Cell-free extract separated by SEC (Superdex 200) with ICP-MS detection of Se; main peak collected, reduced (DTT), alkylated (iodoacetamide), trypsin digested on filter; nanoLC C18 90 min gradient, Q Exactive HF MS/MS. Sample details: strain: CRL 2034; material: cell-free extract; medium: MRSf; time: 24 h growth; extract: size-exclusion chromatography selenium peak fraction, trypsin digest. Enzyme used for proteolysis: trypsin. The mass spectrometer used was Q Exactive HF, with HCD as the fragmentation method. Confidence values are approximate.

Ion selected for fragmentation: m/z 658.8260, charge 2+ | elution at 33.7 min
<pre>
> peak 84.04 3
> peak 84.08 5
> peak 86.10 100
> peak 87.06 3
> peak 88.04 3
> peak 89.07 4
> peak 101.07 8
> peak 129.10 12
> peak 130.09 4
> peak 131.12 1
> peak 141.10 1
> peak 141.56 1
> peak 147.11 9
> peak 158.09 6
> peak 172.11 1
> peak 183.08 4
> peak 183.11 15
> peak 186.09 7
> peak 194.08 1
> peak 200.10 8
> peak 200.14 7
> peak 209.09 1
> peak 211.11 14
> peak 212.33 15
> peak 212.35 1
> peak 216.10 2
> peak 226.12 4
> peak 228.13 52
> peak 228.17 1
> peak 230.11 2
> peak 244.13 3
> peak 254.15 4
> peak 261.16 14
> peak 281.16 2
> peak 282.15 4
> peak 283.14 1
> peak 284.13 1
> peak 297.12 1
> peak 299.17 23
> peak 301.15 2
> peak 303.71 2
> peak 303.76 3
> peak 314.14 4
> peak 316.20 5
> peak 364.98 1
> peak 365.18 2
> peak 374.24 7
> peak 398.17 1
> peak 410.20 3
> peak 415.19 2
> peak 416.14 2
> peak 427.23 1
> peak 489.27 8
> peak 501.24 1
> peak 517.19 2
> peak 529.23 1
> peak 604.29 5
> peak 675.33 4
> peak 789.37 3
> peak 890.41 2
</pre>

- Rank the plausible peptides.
  1) ANGSPKGTDDINK (99%)

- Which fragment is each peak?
  84.08 = K-NH3 immonium | 86.10 = L/I immonium | 87.06 = N immonium | 88.04 = D immonium | 129.10 = y1-H2O | 130.09 = y1-NH3 | 147.11 = y1 | 158.09 = a2 | 186.09 = b2 | 244.13 = y2-NH3 | 261.16 = y2 | 374.24 = y3 | 489.27 = y4 | 604.29 = y5

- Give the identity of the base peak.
  At m/z 86.10: L/I immonium, corresponding to the immonium ion of leucine or isoleucine.

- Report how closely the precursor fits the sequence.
  The expected m/z is 658.8257, making the error +0.5 ppm.